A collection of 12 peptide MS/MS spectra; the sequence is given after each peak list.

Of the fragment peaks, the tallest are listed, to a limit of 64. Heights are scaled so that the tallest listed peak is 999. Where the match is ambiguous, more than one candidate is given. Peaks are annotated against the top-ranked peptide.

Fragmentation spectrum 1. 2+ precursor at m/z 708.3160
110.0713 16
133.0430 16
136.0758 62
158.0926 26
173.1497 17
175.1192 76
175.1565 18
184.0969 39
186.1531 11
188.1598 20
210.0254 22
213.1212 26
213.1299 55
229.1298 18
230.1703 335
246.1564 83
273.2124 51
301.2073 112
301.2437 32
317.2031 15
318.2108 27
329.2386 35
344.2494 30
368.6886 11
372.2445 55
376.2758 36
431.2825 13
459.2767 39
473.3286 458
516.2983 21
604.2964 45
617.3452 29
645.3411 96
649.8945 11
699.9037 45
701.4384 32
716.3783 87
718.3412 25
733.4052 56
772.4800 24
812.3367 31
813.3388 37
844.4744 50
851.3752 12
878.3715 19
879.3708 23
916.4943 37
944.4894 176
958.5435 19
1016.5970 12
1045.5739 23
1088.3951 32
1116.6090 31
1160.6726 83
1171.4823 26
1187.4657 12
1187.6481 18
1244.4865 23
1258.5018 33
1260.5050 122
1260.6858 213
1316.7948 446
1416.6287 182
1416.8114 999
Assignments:
175.1192	y1 +R
246.1564	y2 +A
812.3367	y6
329.2386	b1 +[TMT6plex]-V
604.2964	b3 +C[Carbamidomethyl]D
718.3412	b4 +N
878.3715	b5 +C[Carbamidomethyl]
158.0926	y1-NH3
229.1298	y2-NH3
301.2437	a1
133.0430	imm C(cam)
136.0758	imm Y
230.1703	whole tag
Peptide: [TMT6plex]-VC[Carbamidomethyl]DNC[Carbamidomethyl]YEAR (0.90)
Modifications: a TMT 6/10/11-plex tag on the N-terminus, carbamidomethylation on C2 and carbamidomethylation on C5
Intensity explained: 16%
Backbone bonds with an ion: 6 of 8

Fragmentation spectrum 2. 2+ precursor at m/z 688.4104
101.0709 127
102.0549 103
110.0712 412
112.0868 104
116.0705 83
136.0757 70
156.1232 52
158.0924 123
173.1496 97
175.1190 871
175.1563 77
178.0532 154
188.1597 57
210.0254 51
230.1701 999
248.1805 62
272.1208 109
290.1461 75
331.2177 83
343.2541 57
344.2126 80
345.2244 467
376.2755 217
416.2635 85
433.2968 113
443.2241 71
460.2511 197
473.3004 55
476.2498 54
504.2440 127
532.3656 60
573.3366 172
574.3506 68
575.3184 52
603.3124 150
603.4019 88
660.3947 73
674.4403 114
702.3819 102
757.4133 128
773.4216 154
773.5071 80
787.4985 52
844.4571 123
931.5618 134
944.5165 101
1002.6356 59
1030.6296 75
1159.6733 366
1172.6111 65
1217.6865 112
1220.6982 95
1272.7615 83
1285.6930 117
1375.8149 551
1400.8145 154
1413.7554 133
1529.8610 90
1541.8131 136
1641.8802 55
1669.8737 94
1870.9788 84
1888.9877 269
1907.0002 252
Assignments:
376.2755	y1 +K[TMT6plex]
433.2968	y2 +G
532.3656	y3 +V
603.4019	y4 +A
674.4403	y5 +A
773.5071	y6 +V
344.2126	b1 +[TMT6plex]-N
504.2440	b2 +C[Carbamidomethyl]
603.3124	b3 +V
702.3819	b4 +V
773.4216	b5 +A
844.4571	b6 +A
476.2498	a2
575.3184	a3
1375.8149	p
230.1701	whole tag
Peptide: [TMT6plex]-NC[Carbamidomethyl]VVAAVGK[TMT6plex] (0.99)
Modifications: a TMT 6/10/11-plex tag on the N-terminus, carbamidomethylation on C2 and a TMT 6/10/11-plex tag on K9
Intensity explained: 32%
Backbone bonds with an ion: 8 of 8

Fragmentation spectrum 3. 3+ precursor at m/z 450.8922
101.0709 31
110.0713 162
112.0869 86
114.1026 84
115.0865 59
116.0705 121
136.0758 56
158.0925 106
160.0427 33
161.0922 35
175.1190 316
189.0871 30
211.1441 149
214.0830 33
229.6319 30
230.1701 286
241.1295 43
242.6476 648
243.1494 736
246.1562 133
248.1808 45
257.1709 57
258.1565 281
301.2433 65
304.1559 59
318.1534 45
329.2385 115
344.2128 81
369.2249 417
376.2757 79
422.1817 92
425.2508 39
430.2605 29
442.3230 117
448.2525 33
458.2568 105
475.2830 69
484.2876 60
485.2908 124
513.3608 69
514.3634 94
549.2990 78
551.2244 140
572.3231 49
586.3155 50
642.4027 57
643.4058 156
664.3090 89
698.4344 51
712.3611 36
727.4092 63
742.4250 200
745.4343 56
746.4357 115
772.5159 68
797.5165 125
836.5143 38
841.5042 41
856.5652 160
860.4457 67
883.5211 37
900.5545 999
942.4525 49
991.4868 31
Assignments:
175.1190	y1 +R
422.1817	y3 +SC[Carbamidomethyl]
551.2244	y4 +E
664.3090	y5 +L
344.2128	b2 +[TMT6plex]-GG
458.2568	b3 +N
586.3155	b4 +Q
158.0925	y1-NH3
430.2605	a3
101.0709	imm Q
112.0869	imm R-NH3
230.1701	whole tag
Peptide: [TMT6plex]-GGNQTLESC[Carbamidomethyl]R (0.90)
Modifications: a TMT 6/10/11-plex tag on the N-terminus and carbamidomethylation on C9
Intensity explained: 18%
Backbone bonds with an ion: 7 of 9

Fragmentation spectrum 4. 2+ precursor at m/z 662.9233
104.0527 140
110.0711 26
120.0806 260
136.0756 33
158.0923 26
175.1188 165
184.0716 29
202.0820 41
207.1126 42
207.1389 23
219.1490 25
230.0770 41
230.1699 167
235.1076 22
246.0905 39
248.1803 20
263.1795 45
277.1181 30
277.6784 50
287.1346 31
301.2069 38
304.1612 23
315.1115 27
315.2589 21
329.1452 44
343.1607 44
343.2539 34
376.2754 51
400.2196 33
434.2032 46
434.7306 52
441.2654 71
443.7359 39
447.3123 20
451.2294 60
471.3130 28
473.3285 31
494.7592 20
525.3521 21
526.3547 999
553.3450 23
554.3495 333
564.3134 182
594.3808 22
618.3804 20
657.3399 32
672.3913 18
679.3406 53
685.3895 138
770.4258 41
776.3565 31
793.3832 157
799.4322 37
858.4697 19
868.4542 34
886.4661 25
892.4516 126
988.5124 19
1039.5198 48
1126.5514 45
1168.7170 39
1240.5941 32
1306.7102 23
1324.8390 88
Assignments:
376.2754	y1 +K[TMT6plex]
447.3123	y2 +A
594.3808	y3 +F
343.2539	b1 +[TMT6plex]-L
471.3130	b2 +Q
618.3804	b3 +F
315.2589	a1
1324.8390	p
120.0806	imm F
230.1699	whole tag
Peptide: [TMT6plex]-LQFLFAK[TMT6plex] (0.90)
Modifications: a TMT 6/10/11-plex tag on the N-terminus and a TMT 6/10/11-plex tag on K7
Intensity explained: 16%
Backbone bonds with an ion: 6 of 6

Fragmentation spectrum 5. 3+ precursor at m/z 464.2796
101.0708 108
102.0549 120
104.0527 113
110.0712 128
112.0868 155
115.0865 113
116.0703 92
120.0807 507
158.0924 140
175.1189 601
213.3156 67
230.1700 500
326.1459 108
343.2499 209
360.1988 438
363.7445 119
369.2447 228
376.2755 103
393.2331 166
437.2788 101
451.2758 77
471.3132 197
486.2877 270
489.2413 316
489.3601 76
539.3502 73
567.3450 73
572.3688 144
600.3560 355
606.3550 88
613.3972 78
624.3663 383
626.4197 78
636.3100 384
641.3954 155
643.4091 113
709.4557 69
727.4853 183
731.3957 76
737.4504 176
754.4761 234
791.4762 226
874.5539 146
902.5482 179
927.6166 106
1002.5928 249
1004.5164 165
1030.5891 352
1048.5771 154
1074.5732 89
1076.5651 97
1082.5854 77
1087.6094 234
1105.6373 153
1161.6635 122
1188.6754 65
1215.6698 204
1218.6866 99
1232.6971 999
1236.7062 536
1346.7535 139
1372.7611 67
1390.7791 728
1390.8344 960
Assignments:
175.1189	y1 +R
791.4762	y5
1048.5771	y7 +QE
471.3132	b2 +[TMT6plex]-LQ
600.3560	b3 +E
731.3957	b4 +M
158.0924	y1-NH3
643.4091	y4-NH3
101.0708	imm Q
102.0549	imm E
104.0527	imm M
112.0868	imm R-NH3
230.1700	whole tag
Peptide: [TMT6plex]-LQEMAGK[TMT6plex]R (0.99)
Modifications: a TMT 6/10/11-plex tag on the N-terminus and a TMT 6/10/11-plex tag on K7
Intensity explained: 21%
Backbone bonds with an ion: 5 of 7

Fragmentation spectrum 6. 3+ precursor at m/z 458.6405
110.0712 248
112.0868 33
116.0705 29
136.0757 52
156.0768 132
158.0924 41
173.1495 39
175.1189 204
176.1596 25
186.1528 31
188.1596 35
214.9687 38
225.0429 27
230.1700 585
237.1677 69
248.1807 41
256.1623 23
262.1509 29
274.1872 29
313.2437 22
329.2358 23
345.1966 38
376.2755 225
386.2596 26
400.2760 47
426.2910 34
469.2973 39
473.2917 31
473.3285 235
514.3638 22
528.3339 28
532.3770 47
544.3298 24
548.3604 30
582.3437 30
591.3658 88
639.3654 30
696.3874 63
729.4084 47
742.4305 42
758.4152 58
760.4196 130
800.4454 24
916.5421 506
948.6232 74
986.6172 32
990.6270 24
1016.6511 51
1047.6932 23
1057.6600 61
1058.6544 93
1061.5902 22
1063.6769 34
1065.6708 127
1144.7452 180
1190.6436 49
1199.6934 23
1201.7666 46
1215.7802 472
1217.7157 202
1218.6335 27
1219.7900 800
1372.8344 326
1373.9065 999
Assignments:
376.2755	y1 +K[TMT6plex]
591.3658	y4 +GGT
948.6232	y5 +K[TMT6plex]
1047.6932	y6 +V
426.2910	b2 +[TMT6plex]-PV
1373.9065	p
230.1700	whole tag
Peptide: [TMT6plex]-PVK[TMT6plex]GGTK[TMT6plex] (0.90)
Modifications: a TMT 6/10/11-plex tag on the N-terminus, a TMT 6/10/11-plex tag on K3 and a TMT 6/10/11-plex tag on K7
Intensity explained: 28%
Backbone bonds with an ion: 4 of 6

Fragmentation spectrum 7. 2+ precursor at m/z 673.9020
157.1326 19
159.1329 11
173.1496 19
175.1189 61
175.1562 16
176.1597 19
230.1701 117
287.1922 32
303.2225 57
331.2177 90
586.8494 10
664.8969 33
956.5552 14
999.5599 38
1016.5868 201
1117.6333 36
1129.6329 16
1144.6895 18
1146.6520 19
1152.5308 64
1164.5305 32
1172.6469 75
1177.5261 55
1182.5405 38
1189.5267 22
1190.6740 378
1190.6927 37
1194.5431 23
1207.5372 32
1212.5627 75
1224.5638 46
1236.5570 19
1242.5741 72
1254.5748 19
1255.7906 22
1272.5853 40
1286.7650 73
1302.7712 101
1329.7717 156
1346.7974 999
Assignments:
175.1189	y1 +R
1016.5868	y7
331.2177	b1 +[TMT6plex]-T
586.8494	b7++
999.5599	y7-NH3
303.2225	a1
664.8969	p-H2O++
1346.7974	p
230.1701	whole tag
Peptide: [TMT6plex]-TPC[Carbamidomethyl]K[TMT6plex]GGIR (0.85)
Modifications: a TMT 6/10/11-plex tag on the N-terminus, carbamidomethylation on C3 and a TMT 6/10/11-plex tag on K4
Intensity explained: 50%
Backbone bonds with an ion: 2 of 7

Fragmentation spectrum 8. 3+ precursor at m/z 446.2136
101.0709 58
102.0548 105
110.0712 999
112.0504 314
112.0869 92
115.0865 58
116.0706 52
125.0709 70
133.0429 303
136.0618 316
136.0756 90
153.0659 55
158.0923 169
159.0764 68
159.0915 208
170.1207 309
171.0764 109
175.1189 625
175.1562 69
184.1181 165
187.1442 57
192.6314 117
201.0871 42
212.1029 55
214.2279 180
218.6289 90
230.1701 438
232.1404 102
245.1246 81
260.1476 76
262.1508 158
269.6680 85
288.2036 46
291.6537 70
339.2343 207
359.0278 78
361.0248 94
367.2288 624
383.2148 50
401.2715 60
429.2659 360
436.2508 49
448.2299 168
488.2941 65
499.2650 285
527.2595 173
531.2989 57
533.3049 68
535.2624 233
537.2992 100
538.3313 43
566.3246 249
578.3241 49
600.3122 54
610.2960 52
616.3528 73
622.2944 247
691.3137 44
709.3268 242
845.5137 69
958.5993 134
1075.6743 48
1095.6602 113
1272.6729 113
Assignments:
175.1189	y1 +R
262.1508	y2 +S
448.2299	y3 +W
535.2624	y4 +S
622.2944	y5 +S
709.3268	y6 +S
367.2288	b1 +[TMT6plex]-H
184.1181	b1++
527.2595	b2 +C[Carbamidomethyl]
158.0923	y1-NH3
245.1246	y2-NH3
691.3137	y6-H2O
610.2960	b3-H2O
339.2343	a1
499.2650	a2
600.3122	a3
110.0712	imm H
112.0869	imm R-NH3
133.0429	imm C(cam)
159.0915	imm W
230.1701	whole tag
Peptide: [TMT6plex]-HC[Carbamidomethyl]TSSSWSR (0.99)
Modifications: a TMT 6/10/11-plex tag on the N-terminus and carbamidomethylation on C2
Intensity explained: 55%
Backbone bonds with an ion: 8 of 8

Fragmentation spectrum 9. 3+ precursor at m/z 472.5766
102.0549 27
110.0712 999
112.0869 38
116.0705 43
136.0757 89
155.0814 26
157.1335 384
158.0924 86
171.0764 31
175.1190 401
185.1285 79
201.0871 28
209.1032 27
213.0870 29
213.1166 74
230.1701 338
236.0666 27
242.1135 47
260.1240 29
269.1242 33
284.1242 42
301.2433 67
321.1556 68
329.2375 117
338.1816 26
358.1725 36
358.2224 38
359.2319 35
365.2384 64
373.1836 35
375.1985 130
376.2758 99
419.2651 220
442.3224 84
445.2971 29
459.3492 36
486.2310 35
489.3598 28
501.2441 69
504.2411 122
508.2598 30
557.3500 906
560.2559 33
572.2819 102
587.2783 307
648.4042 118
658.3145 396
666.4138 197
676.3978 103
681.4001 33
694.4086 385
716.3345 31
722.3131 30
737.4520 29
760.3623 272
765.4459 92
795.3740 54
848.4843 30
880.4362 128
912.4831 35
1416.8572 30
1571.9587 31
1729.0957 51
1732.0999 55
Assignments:
175.1190	y1 +R
375.1985	y3 +AE
504.2411	y4 +E
722.3131	y6 +AM[Oxidation]
329.2375	b1 +[TMT6plex]-V
442.3224	b2 +L
557.3500	b3 +D
694.4086	b4 +H
765.4459	b5 +A
912.4831	b6 +M[Oxidation]
158.0924	y1-NH3
358.1725	y3-NH3
486.2310	y4-H2O
587.2783	y5-CH4SO
658.3145	y6-CH4SO
795.3740	y7-CH4SO
676.3978	b4-H2O
848.4843	b6-CH4SO
301.2433	a1
666.4138	a4
737.4520	a5
201.0871	EA internal
209.1032	HA internal
102.0549	imm E
110.0712	imm H
112.0869	imm R-NH3
230.1701	whole tag
Peptide: [TMT6plex]-VLDHAM[Oxidation]EAER (0.99)
Modifications: a TMT 6/10/11-plex tag on the N-terminus and oxidation on M6
Intensity explained: 66%
Backbone bonds with an ion: 8 of 9

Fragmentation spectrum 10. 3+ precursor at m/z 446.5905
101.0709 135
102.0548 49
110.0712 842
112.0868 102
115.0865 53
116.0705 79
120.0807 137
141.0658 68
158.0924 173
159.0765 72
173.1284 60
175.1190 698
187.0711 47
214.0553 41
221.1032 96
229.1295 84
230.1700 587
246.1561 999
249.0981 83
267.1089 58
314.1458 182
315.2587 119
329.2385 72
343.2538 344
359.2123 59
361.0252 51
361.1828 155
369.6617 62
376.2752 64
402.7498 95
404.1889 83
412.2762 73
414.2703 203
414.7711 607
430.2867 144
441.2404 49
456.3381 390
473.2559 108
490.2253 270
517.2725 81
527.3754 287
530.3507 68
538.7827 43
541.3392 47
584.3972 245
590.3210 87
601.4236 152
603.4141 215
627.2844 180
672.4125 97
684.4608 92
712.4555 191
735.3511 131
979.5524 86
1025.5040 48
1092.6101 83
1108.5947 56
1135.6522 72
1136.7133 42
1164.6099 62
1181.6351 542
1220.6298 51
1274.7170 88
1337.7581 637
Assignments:
175.1190	y1 +R
246.1561	y2 +A
603.4141	y3 +K[TMT6plex]
979.5524	y6 +NFD
359.2123	b1 +[TMT6plex]-E
473.2559	b2 +N
735.3511	b4 +FD
1092.6101	b5 +K[TMT6plex]
158.0924	y1-NH3
229.1295	y2-NH3
1337.7581	p
102.0548	imm E
112.0868	imm R-NH3
120.0807	imm F
230.1700	whole tag
Peptide: [TMT6plex]-ENFDK[TMT6plex]AR (0.98)
Modifications: a TMT 6/10/11-plex tag on the N-terminus and a TMT 6/10/11-plex tag on K5
Intensity explained: 37%
Backbone bonds with an ion: 5 of 6

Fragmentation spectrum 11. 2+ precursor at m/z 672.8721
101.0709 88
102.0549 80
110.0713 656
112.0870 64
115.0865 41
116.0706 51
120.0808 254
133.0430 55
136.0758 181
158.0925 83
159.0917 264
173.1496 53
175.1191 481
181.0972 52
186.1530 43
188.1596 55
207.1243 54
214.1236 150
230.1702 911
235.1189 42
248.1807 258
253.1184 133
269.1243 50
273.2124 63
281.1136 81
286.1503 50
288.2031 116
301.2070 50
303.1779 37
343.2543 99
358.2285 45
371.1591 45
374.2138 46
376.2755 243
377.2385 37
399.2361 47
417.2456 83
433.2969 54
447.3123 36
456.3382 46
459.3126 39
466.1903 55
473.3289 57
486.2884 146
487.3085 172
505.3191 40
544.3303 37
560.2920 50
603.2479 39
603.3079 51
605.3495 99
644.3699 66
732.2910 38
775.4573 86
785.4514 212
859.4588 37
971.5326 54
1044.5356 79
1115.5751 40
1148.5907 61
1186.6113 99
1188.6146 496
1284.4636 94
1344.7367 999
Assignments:
175.1191	y1 +R
303.1779	y2 +Q
374.2138	y3 +A
560.2920	y4 +W
859.4588	y6 +WL
1044.5356	y8 +GQ
301.2070	b1 +[TMT6plex]-A
358.2285	b2 +G
486.2884	b3 +Q
785.4514	b5 +WL
971.5326	b6 +W
158.0925	y1-NH3
286.1503	y2-NH3
273.2124	a1
1344.7367	p
101.0709	imm Q
112.0870	imm R-NH3
159.0917	imm W
230.1702	whole tag
Peptide: [TMT6plex]-AGQWLWAQR (0.99)
Modifications: a TMT 6/10/11-plex tag on the N-terminus
Intensity explained: 45%
Backbone bonds with an ion: 7 of 8

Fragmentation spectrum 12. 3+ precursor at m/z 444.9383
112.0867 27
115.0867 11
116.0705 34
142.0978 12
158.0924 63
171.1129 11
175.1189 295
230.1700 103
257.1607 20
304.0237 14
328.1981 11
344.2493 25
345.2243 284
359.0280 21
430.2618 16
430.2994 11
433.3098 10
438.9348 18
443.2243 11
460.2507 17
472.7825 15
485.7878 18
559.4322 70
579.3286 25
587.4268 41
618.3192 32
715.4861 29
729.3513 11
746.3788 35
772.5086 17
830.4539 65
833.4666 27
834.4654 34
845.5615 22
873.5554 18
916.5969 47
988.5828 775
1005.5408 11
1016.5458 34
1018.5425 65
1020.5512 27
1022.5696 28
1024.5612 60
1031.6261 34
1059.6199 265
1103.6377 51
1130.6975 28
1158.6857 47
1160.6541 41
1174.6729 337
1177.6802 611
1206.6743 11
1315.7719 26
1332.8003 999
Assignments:
175.1189	y1 +R
345.2243	y3 +AV
460.2507	y4 +D
618.3192	y6 +GT
746.3788	y7 +Q
587.4268	b1 +[TMT6plex]-K[TMT6plex]
715.4861	b2 +Q
772.5086	b3 +G
873.5554	b4 +T
988.5828	b5 +D
1059.6199	b6 +A
1158.6857	b7 +V
158.0924	y1-NH3
257.1607	y2-NH3
328.1981	y3-NH3
443.2243	y4-NH3
729.3513	y7-NH3
485.7878	b5-H2O++
559.4322	a1
845.5615	a4
1031.6261	a6
1130.6975	a7
438.9348	p-H2O+++
1332.8003	p
171.1129	AV internal
112.0867	imm R-NH3
230.1700	whole tag
Peptide: [TMT6plex]-K[TMT6plex]QGTDAVR (0.99)
Modifications: a TMT 6/10/11-plex tag on the N-terminus and a TMT 6/10/11-plex tag on K1
Intensity explained: 66%
Backbone bonds with an ion: 7 of 7

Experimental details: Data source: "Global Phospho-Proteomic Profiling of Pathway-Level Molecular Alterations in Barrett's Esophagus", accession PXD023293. The sample was prepared from Homo sapiens. Digestion enzyme: trypsin. The mass spectrometer used for acquisition was Q Exactive HF-X. Charge deconvolution was applied to those fragments whose charge was readable.